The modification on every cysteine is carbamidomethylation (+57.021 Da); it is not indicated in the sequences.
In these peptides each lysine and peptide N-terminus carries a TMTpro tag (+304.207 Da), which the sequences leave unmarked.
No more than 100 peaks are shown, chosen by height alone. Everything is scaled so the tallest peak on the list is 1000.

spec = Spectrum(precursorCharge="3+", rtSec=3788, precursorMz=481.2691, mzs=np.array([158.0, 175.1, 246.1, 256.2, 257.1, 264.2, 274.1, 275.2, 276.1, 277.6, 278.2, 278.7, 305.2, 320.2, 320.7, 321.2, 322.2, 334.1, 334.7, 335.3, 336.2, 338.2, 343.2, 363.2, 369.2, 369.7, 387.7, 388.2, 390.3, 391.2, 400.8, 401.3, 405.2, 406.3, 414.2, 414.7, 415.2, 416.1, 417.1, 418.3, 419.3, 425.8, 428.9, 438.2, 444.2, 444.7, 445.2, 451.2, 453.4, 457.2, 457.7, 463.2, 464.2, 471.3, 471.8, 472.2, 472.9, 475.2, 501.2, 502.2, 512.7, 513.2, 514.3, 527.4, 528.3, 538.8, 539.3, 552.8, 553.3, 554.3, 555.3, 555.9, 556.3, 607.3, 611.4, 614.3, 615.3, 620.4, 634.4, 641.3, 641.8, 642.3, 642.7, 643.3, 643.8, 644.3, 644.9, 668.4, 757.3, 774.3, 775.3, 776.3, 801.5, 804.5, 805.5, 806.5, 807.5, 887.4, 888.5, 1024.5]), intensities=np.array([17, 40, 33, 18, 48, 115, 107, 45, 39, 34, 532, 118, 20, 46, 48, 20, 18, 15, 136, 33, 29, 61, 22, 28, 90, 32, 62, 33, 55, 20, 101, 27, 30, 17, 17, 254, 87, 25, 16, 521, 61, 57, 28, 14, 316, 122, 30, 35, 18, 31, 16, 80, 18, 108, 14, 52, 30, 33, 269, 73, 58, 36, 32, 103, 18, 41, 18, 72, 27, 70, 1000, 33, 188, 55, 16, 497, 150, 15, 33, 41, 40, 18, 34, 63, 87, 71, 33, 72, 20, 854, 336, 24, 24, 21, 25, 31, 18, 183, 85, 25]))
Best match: LHICLYYR
Confidence in the match: firm, 99%
Not ruled out: none close
Modified residues: only the fixed ones; Formula: C61[13C]7H105N15[15N]2O15S; Monoisotopic mass: 1440.7872 Da; Backbone bonds with an ion: 7 of 7; Species: Homo sapiens; Residues the ladder does not order: none
Assigned peaks: 555.3 b2 | 774.3 y5 | 278.2 b2^2 | 418.3 b1 | 614.3 y4 | 775.3 y5 isotope | 444.2 y6^2 | 501.2 y3 | 414.7 b4^2 | 887.4 y6 | 615.3 y4 isotope | 334.7 b3^2 | 471.3 b5^2 | 527.4 a2 | 888.5 y6 isotope | 502.2 y3 isotope | 552.8 b6^2 | 668.4 b3 | 387.7 y5^2 | 419.3 b1 isotope | 338.2 y2 | 512.7 y7^2 | 390.3 a1 | 175.1 y1 | 634.4 b7^2 | 1024.5 y7

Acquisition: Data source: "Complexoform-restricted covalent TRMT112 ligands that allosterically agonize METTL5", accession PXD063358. Species: Homo sapiens. Sample details: strain: Ramos; material: cells; extract: streptavidin enrichment of probe-labelled proteins (protein-directed ABPP); method: TMT multiplex, MS3, Orbitrap; multiplexed conditions: DMSO or competitors FWG-1A, FWG-1B, FWG-2A, FWG-2B (50 µM, 3 h) followed by alkyne probes FWG-3A, FWG-3B, FWG-4A, FWG-4B (10 µM, 1 h); fraction: 01. Digested with trypsin. Peptide fragmentation: CID. The fragment scans are low resolution (about ±0.5 m/z).